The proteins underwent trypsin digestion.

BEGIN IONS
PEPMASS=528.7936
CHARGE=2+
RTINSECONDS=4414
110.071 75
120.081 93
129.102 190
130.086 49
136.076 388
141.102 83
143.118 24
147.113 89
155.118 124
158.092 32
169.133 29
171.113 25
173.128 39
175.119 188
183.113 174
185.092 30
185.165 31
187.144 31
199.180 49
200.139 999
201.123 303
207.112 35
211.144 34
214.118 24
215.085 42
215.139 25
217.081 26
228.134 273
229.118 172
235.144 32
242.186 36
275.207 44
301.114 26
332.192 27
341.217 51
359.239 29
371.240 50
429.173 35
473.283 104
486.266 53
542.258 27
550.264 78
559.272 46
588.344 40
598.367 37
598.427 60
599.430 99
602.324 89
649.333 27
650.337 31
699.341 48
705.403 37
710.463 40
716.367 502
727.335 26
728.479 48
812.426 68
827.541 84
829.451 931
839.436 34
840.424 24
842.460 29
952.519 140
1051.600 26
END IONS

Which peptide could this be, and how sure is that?
1) NILNENAIR - confident, 99%

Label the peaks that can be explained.
y1 175.119
y3 359.239
y4 473.283
y5 602.324
y6 716.367
y7 829.451
b2 228.134
b3 341.217
y1-17 158.092
y6-17 699.341
y7-17 812.426
a2 200.139
int NENA 429.173

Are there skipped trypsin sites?
No missed sites.

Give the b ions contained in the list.
b2 and b3.

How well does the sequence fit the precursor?
Theoretical m/z 528.7935; mass error +0.3 ppm.

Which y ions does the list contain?
y1, y3, y4, y5, y6 and y7.